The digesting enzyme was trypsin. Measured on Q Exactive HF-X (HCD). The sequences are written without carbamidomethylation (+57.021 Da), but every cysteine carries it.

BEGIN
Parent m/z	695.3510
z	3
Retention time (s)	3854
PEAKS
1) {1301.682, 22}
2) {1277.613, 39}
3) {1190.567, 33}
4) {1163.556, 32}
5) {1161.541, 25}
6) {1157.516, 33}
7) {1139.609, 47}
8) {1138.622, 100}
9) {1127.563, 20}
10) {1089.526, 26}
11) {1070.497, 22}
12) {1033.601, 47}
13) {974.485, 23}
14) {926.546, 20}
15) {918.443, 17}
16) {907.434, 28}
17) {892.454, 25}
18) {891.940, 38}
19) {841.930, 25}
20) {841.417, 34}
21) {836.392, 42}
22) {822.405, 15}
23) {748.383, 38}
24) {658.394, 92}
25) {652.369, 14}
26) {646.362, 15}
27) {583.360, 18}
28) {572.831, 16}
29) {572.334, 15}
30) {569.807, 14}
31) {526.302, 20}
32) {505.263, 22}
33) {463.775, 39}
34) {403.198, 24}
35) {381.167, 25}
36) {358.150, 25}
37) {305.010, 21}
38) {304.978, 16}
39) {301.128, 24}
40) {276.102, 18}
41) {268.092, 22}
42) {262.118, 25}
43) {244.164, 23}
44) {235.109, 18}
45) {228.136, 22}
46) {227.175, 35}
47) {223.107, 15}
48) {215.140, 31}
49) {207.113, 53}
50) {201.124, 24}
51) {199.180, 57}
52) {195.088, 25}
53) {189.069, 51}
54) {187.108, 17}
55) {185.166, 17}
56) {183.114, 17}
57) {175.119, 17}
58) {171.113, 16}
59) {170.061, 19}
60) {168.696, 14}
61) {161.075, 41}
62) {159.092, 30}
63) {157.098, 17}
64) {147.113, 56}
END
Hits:
1. GMLTWGHYPDLGRPEVQK (confidence 90%)
Mods: none | Calculated monoisotopic mass: 2083.0309 Da | Precursor mass error: +0.1 ppm | Explained intensity: 31% | Bond coverage: 8 of 17 | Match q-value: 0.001 | Measured neutral mass: 2083.031 Da
Peak identities: 147.11 [y(1)], 926.55 [y(8)], 463.78 [y(8)²⁺], 1138.62 [y(10)], 569.81 [y(10)²⁺], 1301.68 [y(11)], 748.38 [y(13)²⁺], 841.42 [y(14)²⁺], 891.94 [y(15)²⁺], 189.07 [b(2)], 403.20 [b(4)], 161.08 [a(2)], 358.15 [int. GHY], 381.17 [int. WGH], 159.09 [imm(W)]